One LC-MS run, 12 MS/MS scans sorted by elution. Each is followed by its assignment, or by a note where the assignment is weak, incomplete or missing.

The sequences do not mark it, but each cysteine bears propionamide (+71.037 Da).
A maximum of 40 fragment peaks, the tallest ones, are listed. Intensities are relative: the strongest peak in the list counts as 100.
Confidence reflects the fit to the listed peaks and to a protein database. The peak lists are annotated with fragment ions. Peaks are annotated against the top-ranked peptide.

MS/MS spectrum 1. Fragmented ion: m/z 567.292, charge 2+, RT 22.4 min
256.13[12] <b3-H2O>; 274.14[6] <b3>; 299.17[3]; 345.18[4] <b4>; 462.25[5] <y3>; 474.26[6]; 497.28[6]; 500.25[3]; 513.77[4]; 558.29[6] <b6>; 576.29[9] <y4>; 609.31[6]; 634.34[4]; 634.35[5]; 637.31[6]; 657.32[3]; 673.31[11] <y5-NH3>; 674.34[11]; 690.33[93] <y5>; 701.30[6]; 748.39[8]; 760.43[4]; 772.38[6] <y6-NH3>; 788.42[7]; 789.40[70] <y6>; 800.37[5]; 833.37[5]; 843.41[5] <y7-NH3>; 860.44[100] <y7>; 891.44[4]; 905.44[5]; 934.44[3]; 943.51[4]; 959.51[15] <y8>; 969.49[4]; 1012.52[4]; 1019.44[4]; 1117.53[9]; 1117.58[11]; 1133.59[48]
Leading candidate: SSVAVNNCIR 99%
Molecular formula: C45H80N16O16S; Matched intensity: 64%

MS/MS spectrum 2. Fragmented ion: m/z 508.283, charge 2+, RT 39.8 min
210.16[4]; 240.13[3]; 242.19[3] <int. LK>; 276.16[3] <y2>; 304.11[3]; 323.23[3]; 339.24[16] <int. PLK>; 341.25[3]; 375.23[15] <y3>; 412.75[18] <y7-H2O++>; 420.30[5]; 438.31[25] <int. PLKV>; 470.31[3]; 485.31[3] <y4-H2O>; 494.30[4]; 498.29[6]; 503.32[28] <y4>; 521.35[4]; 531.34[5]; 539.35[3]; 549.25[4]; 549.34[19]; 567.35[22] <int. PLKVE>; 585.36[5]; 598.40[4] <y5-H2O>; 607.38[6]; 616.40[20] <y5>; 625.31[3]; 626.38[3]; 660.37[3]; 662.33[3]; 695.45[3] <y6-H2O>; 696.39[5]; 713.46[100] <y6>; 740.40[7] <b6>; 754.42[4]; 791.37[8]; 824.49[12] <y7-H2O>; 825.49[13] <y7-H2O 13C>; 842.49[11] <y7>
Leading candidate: [Acetyl]-MEPLKVEK 99%
Molecular formula: C45H78N10O14S; Matched intensity: 74%; Taxon: Homo sapiens

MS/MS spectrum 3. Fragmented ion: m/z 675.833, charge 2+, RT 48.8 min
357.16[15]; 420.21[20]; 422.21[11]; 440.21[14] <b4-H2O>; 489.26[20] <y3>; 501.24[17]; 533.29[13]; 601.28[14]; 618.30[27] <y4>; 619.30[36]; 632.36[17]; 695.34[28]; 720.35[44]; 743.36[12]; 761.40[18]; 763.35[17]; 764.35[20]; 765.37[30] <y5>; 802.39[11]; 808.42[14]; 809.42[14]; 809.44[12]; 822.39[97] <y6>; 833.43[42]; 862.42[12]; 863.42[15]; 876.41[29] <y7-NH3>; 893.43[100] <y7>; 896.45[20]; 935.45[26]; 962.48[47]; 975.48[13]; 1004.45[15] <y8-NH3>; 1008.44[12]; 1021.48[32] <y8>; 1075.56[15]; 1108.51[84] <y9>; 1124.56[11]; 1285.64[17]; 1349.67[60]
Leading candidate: EISQAGFEWQR 99%
Molecular formula: C60H87N17O19; Matched intensity: 42%; Taxon: Homo sapiens

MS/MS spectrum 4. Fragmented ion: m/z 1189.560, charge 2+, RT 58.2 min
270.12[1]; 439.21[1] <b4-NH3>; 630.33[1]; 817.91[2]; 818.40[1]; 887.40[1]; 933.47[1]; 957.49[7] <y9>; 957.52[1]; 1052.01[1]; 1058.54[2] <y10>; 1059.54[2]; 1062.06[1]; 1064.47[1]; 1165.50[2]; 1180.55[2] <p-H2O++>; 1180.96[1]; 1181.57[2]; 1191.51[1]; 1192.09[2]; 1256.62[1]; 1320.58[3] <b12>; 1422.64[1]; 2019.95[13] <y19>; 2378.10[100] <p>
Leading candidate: MQVPTAEEM[Oxidation]SSLTPESSPELAK 55%; none of these 45%

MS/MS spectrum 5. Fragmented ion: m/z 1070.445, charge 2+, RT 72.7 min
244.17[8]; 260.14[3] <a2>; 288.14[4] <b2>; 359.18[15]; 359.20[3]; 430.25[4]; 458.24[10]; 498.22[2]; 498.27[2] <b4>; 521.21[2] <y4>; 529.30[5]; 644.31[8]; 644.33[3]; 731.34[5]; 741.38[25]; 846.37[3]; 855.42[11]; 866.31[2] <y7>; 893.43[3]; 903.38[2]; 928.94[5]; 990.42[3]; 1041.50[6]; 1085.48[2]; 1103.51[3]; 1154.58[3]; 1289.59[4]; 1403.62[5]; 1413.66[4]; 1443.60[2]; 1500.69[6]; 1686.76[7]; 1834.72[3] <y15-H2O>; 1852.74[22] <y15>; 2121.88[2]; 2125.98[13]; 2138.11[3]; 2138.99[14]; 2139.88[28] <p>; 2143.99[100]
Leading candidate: CIPISWTCDLDDDCGDR 90%
Molecular formula: C87H134N24O33S3; Matched intensity: 19%; Taxon: Homo sapiens

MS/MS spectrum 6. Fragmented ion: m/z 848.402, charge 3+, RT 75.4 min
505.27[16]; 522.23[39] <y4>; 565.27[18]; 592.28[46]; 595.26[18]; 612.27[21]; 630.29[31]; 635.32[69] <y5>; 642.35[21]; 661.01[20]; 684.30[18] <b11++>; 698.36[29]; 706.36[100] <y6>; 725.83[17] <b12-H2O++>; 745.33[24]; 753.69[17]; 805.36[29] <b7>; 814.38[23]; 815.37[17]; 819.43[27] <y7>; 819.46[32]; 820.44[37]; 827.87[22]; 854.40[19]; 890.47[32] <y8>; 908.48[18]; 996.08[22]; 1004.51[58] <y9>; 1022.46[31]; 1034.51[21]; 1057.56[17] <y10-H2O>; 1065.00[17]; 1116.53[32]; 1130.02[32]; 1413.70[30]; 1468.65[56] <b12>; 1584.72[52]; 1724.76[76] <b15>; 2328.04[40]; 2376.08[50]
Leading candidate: EGMTKEECLQFTANALALAM[Oxidation]ER 90%
Molecular formula: C106H175N29O37S3; Matched intensity: 42%; Taxon: Homo sapiens

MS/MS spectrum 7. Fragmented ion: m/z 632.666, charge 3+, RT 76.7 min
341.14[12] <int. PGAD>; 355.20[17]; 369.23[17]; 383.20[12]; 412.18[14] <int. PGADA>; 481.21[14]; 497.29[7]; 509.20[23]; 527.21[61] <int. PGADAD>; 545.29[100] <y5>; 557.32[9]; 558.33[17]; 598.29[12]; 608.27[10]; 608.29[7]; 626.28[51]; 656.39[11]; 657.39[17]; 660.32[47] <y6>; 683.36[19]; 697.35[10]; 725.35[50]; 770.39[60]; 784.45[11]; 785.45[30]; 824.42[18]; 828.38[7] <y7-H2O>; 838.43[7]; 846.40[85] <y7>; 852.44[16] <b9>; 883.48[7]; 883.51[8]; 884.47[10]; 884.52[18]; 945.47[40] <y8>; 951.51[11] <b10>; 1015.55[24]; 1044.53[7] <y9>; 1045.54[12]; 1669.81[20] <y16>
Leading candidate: IIPGADADVVVWDPEATK 90%
Molecular formula: C86H134N20O28; Matched intensity: 45%; Taxon: Homo sapiens

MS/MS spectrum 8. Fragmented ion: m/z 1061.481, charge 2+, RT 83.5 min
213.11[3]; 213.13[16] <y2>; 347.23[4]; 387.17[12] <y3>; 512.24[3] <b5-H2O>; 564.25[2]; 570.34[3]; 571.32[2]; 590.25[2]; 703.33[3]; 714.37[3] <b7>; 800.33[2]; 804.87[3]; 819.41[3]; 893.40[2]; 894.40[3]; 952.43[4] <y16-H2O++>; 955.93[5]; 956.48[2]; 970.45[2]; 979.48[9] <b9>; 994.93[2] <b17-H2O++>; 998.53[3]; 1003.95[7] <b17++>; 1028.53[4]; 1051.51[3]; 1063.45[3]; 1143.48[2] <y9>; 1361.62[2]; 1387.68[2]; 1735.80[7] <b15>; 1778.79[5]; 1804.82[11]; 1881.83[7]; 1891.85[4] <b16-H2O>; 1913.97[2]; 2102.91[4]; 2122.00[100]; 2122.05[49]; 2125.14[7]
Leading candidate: ISAEEALQHPYFSDFCPP 90%
Molecular formula: C97H136N22O30S; Matched intensity: 22%; Taxon: Homo sapiens

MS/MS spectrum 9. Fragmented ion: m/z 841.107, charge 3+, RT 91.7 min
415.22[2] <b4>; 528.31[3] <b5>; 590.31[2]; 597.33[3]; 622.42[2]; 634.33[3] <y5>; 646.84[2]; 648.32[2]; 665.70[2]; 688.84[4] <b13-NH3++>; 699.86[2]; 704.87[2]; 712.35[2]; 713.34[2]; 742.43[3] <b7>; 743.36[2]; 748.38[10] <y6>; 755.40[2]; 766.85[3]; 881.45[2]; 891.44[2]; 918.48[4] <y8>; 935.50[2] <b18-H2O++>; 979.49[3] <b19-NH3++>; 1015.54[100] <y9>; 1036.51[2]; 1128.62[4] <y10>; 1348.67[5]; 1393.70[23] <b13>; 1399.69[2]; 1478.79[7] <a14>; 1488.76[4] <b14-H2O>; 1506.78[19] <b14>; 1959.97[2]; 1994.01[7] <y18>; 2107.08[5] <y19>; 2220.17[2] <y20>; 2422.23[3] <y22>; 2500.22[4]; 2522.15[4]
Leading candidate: VDSILLTHIGDDNLPGINSMLQR 90%
Molecular formula: C108H181N31O36S; Matched intensity: 81%; Taxon: Homo sapiens

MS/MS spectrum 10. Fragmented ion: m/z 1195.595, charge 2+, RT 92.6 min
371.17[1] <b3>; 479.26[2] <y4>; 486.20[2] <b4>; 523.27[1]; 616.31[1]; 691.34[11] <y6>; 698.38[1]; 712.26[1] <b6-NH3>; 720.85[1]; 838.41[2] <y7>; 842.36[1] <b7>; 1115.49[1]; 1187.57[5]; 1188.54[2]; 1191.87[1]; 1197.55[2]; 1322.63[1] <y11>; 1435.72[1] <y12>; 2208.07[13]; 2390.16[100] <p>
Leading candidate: CPVDNEILLENQLFPDNFAK 90%
Molecular formula: C107H164N26O34S; Matched intensity: 82%; Taxon: Homo sapiens

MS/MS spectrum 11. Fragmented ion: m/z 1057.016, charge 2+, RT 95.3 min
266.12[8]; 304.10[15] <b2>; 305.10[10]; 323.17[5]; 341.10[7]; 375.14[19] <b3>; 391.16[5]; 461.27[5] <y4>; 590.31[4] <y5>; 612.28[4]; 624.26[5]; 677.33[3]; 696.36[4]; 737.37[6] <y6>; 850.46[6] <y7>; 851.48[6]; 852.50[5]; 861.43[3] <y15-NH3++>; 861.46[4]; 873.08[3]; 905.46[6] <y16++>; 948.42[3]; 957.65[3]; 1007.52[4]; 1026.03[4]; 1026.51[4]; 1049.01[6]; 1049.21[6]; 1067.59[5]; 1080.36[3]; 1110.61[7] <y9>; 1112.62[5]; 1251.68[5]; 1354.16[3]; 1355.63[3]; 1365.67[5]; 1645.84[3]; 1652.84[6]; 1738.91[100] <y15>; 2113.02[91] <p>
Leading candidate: [Acetyl]-M[Oxidation]NAPPAFESFLLFEGEKK 90%
Molecular formula: C98H145N21O29S; Matched intensity: 65%; Taxon: Homo sapiens

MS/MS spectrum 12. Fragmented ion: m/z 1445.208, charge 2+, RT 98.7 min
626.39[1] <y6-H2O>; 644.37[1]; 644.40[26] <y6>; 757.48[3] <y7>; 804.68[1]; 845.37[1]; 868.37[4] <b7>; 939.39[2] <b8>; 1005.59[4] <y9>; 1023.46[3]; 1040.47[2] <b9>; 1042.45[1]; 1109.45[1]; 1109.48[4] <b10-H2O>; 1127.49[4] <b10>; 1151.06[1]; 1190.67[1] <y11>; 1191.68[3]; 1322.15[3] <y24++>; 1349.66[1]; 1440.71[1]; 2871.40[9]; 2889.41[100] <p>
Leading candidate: FVVEDYDATSPNDFVGQFTLPLSSLK 90%
Molecular formula: C133H197N29O43; Matched intensity: 86%; Taxon: Homo sapiens

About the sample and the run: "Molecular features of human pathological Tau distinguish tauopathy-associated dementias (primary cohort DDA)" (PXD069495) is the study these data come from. Sample from Homo sapiens. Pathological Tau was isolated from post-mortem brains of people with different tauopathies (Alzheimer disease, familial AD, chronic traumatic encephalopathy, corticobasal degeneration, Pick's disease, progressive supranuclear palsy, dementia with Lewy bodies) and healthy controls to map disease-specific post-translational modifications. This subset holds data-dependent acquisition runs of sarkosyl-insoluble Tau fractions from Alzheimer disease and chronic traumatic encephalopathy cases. Sample conditions: material: cerebral cortex; clinical group: chronic traumatic encephalopathy; extract: sarkosyl-insoluble fraction. The proteins were cleaved with trypsin. The instrument used was timsTOF Pro.